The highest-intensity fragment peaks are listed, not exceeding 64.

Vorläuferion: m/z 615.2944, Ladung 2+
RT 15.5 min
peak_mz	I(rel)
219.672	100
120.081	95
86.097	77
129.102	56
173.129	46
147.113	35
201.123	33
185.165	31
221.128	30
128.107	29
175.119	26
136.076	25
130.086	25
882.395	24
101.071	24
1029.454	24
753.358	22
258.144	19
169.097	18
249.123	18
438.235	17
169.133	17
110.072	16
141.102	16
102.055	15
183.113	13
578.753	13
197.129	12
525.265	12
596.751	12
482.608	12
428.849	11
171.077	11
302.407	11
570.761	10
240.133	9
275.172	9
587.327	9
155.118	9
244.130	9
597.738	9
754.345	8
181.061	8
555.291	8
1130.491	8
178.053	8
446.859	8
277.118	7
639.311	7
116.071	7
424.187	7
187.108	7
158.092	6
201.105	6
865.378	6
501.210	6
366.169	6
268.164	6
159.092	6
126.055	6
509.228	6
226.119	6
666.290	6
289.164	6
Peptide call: VTFENNSYQK (prob. 99%)
PTMs: none
Chemical formula: C54H80N14O19
Calculated mass: 1228.5724 Da
Error: +1.5 ppm
Backbone bonds with an ion: 8 of 9
Protein: mRNA cap guanine-N(7) methyltransferase (ABD1, P32783)
Taxon: Saccharomyces cerevisiae
Assigned peaks: 147.11 is y1 +K | 275.17 is y2 +Q | 438.24 is y3 +Y | 525.27 is y4 +S | 639.31 is y5 +N | 753.36 is y6 +N | 882.40 is y7 +E | 1029.45 is y8 +F | 201.12 is b2 +VT | 129.10 is y1-H2O | 130.09 is y1-NH3 | 258.14 is y2-NH3 | 183.11 is b2-H2O | 173.13 is a2 | 101.07 is Q immonium | 102.06 is E immonium | 120.08 is F immonium | 136.08 is Y immonium

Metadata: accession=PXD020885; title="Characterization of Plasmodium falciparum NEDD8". organism=Saccharomyces cerevisiae. Experimental condition: strain: BY4741; material: anti-HA immunoprecipitate of cell lysate; genotype: rub1 deletion expressing HA-tagged P. falciparum NEDD8; treatment: anti-HA immunoprecipitation; medium: YPD; extract: in-gel tryptic digest. Proteins were cut into peptides with trypsin. Fragment spectra were generated by HCD and measured on Q Exactive HF.